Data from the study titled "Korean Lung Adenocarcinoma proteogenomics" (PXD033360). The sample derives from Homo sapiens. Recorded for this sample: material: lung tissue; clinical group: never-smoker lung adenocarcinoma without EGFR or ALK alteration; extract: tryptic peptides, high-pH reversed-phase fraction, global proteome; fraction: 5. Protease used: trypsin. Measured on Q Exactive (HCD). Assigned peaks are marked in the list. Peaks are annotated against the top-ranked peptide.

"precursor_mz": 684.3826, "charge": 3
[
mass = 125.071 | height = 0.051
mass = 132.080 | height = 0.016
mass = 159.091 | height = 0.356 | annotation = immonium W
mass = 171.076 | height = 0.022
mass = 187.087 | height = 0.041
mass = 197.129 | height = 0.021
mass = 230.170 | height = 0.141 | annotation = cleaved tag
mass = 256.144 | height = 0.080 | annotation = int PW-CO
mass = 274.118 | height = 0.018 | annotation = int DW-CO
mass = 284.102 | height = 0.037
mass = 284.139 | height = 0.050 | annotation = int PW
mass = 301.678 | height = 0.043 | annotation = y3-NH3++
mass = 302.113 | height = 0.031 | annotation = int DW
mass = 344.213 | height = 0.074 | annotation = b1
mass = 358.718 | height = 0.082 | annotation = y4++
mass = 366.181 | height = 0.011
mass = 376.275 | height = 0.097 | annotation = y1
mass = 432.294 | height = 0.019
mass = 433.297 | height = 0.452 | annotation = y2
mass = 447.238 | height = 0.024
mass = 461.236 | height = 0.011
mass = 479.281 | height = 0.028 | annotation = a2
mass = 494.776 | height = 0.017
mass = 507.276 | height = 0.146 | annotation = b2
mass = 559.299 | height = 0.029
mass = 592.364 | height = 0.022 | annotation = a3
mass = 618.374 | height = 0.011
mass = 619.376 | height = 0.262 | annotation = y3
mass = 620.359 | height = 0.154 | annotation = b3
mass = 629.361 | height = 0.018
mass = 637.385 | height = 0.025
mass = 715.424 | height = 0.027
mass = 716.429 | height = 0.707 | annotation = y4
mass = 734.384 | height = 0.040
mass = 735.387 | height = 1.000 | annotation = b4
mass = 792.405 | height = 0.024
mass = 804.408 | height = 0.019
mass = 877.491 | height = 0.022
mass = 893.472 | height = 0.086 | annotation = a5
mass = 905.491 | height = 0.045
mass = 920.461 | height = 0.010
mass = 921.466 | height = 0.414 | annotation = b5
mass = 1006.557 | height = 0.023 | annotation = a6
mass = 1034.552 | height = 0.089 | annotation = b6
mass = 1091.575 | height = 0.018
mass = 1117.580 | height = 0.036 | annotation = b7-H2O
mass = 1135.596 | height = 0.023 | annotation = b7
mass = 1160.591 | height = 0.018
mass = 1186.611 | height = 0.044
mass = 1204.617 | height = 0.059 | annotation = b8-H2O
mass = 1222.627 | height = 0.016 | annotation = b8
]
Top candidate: (tmt)-NYLDWLTSIPWGK(tmt)
Certainty: confident
Monoisotopic mass: 2050.1293 Da
Bond coverage: 12 of 12
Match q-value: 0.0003
From protein: Lon protease homolog, mitochondrial (LONP1, P36776)
Position in protein: 460-472
Measured neutral mass: 2050.126 Da